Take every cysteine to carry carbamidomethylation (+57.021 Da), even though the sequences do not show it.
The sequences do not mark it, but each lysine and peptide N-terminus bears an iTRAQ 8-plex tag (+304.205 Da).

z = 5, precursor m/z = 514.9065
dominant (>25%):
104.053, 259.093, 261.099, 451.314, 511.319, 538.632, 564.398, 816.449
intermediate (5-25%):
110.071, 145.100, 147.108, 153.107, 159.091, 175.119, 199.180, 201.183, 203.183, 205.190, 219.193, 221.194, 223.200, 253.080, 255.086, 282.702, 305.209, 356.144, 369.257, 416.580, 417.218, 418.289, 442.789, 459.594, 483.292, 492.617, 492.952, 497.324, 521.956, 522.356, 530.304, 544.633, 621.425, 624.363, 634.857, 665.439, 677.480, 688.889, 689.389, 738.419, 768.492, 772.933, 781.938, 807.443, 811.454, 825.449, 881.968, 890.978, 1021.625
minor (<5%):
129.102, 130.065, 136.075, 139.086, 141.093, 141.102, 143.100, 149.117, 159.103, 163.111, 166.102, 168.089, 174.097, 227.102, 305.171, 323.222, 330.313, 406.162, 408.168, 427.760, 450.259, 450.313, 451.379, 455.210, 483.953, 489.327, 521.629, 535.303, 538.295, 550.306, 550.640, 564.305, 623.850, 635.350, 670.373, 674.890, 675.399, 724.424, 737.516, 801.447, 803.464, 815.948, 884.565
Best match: KFHPEEVSSMILLK (99%)
Mods: only the fixed ones; Formula: C97[13C]21H196N27[15N]3O30S; Theoretical neutral mass: 2569.5070 Da; Precursor mass error: -4.2 ppm; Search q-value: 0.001
Labelled peaks:
451.314 → y1
564.398 → y2
816.449 → b9-H2O²⁺
511.319 → b3²⁺
259.093 → internal-EE
104.053 → immonium M
459.594 → b6³⁺
689.389 → b6²⁺ isotope
688.889 → b6²⁺
677.480 → y3
738.419 → b7²⁺
1021.625 → b3
825.449 → b9²⁺
305.209 → whole tag
772.933 → b8-H2O²⁺
492.952 → b7³⁺ isotope
416.580 → b5³⁺
492.617 → b7³⁺
356.144 → internal-PEE
624.363 → b5²⁺
110.071 → immonium H
881.968 → b10-H2O²⁺
442.789 → b2²⁺
282.702 → y2²⁺
369.257 → b1²⁺
890.978 → b10²⁺
781.938 → b8²⁺
227.102 → internal-PE
455.210 → internal-PEEV
550.640 → b9³⁺
884.565 → b2
737.516 → b1
521.629 → b8³⁺

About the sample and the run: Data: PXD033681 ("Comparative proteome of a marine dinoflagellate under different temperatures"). The sample material stems from Prorocentrum donghaiense. Recorded for this sample: material: cells; medium: K medium in filtered seawater (30 psu); itraq mix: 19, 22, 25 and 28 °C, two biological replicates each. Proteolysis: trypsin. Precursors were fragmented using HCD; instrument: Q Exactive.